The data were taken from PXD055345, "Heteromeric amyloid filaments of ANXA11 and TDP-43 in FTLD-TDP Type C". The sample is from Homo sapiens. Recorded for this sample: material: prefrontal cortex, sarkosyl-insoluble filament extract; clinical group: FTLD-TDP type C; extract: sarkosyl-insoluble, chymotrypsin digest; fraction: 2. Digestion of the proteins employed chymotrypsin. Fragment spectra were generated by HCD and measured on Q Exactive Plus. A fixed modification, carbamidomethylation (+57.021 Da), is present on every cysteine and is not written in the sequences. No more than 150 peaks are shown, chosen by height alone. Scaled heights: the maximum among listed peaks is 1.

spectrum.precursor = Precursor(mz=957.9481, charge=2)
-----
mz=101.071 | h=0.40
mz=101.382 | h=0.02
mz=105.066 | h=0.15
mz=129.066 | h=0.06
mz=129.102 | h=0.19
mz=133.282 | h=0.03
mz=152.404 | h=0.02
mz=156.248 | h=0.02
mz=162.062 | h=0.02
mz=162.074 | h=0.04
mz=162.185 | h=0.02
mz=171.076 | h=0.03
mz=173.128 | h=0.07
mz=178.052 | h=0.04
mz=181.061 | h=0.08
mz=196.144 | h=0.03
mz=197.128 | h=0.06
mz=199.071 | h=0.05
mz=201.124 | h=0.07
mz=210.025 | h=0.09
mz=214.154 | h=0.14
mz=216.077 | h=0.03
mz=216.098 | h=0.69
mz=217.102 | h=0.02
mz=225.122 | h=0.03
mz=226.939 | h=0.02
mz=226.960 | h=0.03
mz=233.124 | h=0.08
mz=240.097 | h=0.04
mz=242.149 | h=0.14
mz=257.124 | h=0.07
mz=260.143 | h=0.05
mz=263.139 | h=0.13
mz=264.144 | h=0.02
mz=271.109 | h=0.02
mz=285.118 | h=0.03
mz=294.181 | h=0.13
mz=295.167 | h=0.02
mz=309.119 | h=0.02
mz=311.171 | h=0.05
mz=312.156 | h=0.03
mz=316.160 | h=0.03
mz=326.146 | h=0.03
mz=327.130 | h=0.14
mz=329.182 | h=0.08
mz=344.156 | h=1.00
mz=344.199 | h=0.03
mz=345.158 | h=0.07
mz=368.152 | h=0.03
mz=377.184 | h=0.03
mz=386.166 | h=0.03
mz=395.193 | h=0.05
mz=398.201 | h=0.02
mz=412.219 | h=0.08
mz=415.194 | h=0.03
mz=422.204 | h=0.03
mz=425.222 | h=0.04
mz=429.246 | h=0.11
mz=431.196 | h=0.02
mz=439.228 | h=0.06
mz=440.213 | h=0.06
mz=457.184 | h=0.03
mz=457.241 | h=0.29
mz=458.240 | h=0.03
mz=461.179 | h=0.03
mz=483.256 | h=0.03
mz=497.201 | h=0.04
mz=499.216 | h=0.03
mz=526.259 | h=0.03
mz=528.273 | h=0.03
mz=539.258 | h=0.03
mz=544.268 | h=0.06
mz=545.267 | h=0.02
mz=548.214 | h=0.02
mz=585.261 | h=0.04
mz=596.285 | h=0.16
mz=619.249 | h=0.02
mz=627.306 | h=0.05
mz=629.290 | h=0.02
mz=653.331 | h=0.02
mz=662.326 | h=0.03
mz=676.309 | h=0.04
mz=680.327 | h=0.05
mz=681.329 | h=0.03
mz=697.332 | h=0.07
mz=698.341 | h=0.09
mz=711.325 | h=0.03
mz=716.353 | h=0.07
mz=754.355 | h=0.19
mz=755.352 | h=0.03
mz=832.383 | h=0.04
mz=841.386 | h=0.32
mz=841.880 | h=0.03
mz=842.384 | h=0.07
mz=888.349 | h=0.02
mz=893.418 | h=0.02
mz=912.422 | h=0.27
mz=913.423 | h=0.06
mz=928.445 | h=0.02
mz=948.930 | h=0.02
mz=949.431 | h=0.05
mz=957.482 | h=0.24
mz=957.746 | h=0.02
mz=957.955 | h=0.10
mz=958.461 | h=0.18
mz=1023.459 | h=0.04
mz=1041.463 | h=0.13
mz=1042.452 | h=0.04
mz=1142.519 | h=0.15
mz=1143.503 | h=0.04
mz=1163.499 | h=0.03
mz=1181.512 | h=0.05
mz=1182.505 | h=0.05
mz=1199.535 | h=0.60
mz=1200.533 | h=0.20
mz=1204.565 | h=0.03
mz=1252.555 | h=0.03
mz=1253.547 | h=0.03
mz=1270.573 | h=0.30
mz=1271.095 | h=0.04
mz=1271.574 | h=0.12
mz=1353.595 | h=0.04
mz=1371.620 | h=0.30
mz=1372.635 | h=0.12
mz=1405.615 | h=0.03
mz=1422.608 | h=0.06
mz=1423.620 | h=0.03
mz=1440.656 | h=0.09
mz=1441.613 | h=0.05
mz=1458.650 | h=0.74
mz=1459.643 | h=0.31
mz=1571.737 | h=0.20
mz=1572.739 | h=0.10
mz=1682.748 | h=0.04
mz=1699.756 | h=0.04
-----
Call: SQQISTAGTEASGTGNMKF (confident)
Modifications: none; Monoisotopic mass: 1913.8789 Da; Error: +1.4 ppm; Bonds covered: 16 of 18; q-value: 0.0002; From protein: Glycogen phosphorylase, brain form (PYGB, P11216); Protein positions: 664-682
Peak identities:
mz,ion
294.181,y2
425.222,y3
539.258,y4
596.285,y5
697.332,y6
754.355,y7
841.386,y8
912.422,y9
1041.463,y10
1142.519,y11
1199.535,y12
1270.573,y13
1371.620,y14
1458.650,y15
1571.737,y16
216.098,b2
344.156,b3
457.241,b4
544.268,b5
716.353,b7
1023.459,y10-18
1252.555,y13-18
1441.613,y15-17
199.071,b2-17
326.146,b3-18
327.130,b3-17
439.228,b4-18
440.213,b4-17
526.259,b5-18
627.306,b6-18
698.341,b7-18
316.160,a3
429.246,a4
949.431,p-17(2+)
129.066,internal AG
173.128,internal IS-28
201.124,internal IS
214.154,internal QI-28
242.149,internal QI
257.124,internal QQ
260.143,internal MK
311.171,internal QIS-18
329.182,internal QIS
101.071,immonium Q
217.102,b2 M+1
345.158,b3 M+1
458.240,b4 M+1
545.267,b5 M+1
755.352,y7 M+1
842.384,y8 M+1
913.423,y9 M+1
1200.533,y12 M+1
1253.547,y13-18 M+1
1271.574,y13 M+1
1372.635,y14 M+1
1459.643,y15 M+1
1572.739,y16 M+1